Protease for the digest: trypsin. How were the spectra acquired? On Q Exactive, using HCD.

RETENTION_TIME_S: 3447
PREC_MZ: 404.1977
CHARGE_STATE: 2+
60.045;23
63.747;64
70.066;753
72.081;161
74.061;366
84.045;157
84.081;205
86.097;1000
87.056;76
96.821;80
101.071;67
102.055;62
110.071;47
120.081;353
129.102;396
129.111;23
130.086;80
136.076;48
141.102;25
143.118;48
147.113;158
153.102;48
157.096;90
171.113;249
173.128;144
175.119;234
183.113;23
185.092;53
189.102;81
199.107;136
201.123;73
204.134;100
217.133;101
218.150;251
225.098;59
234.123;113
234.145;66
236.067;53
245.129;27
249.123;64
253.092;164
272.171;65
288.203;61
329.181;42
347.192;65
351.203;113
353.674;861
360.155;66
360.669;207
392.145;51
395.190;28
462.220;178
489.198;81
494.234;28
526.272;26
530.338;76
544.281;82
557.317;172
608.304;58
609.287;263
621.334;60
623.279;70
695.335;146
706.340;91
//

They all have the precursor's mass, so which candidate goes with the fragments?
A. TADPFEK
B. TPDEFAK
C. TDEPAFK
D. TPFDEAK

Choice D, TPFDEAK.

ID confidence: confident
Explained peaks: 70.066 imm P, 74.061 a1, 84.045 imm E-H2O, 84.081 imm K-NH3, 102.055 imm E, 120.081 imm F, 129.102 y1-H2O, 130.086 y1-NH3, 147.113 y1, 171.113 a2, 199.107 b2, 201.123 y2-NH3, 217.133 int. PF-CO, 218.150 y2, 245.129 int. PF, 329.181 y3-H2O, 347.192 y3, 353.674 y6 2+, 360.155 int. PFD, 392.145 int. FDE, 395.190 prec-H2O 2+, 462.220 y4, 489.198 int. PFDE, 609.287 y5, 706.340 y6